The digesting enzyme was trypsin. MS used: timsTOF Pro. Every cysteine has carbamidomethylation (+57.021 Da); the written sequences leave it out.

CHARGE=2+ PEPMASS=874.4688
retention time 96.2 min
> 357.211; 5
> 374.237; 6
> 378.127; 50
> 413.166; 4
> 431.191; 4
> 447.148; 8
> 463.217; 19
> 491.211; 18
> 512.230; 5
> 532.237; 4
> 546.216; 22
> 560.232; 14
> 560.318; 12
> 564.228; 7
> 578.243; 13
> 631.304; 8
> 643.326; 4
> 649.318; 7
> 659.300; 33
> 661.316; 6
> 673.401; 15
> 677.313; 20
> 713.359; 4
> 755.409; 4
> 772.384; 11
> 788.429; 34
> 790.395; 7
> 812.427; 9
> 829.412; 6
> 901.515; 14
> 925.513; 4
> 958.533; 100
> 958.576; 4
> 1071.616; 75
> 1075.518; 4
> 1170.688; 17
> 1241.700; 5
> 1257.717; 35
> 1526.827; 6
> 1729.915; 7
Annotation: 374.237: y3, 560.318: y4, 673.401: y5, 788.429: y6, 901.515: y7, 958.533: y8, 1071.616: y9, 1170.688: y10, 1257.717: y11, 378.127: b3, 491.211: b4, 578.243: b5, 677.313: b6, 790.395: b7, 1075.518: b10, 357.211: y3-NH3, 560.232: b5-H2O, 659.300: b6-H2O, 772.384: b7-H2O, 829.412: b8-H2O, 463.217: a4, 649.318: a6
What it could be:
  FDDISVLGLDLWQVK - almost certain, 99%
PTMs: none; Chemical formula: C82H126N18O24; Calculated monoisotopic mass: 1746.9192 Da; Mass error: +2.2 ppm; Matched intensity: 82%; Neutral mass: 1746.923 Da; Order taken from the database: F1-D3, Q13-K15